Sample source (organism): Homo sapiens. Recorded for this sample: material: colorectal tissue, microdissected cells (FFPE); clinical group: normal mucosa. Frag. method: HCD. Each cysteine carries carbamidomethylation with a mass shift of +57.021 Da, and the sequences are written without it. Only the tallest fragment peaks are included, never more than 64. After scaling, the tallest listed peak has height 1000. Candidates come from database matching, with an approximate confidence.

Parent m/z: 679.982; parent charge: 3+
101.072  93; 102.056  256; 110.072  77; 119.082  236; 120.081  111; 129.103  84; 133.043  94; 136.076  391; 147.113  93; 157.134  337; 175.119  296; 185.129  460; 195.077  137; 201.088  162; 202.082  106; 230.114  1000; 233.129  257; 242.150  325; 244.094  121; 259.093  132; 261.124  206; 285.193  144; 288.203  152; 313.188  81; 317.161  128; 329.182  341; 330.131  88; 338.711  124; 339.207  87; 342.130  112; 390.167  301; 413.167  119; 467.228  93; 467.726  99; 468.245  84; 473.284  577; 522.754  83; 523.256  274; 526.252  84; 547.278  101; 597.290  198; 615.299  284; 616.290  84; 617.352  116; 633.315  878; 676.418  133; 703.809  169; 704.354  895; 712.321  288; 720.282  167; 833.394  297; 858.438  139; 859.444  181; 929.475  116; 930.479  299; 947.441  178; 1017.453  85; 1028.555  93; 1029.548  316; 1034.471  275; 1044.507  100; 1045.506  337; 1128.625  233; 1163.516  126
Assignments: y1 (175.119), y2 (288.203), y4 (473.284), y5 (633.315), y5^2 (317.161), y6 (704.354), y7 (833.394), y8 (947.441), y9 (1034.471), y10 (1163.516), y12^2 (712.321), b2 (185.129), b6 (615.299), y5-NH3 (616.290), y9-NH3 (1017.453), y12-NH3^2 (703.809), b5-H2O (526.252), b6-H2O (597.290), a2 (157.134), AE internal (201.088), SN internal (202.082), PY-CO internal (233.129), QL internal (242.150), NE internal (244.094), EE internal (259.093), PY internal (261.124), AEE internal (330.131), PYE internal (390.167), PYESNE internal (720.282), imm. Q (101.072), imm. E (102.056), imm. C(cam) (133.043), imm. Y (136.076)
Proposed sequence: LAEETAPYESNEACGQLR - 0.99
Theoretical neutral mass: 2036.9109 Da | Explained intensity: 60% | Bonds covered: 11 of 17 | Protein: IgGFc-binding protein (FCGBP, Q9Y6R7) | Measured neutral mass: 2036.924 Da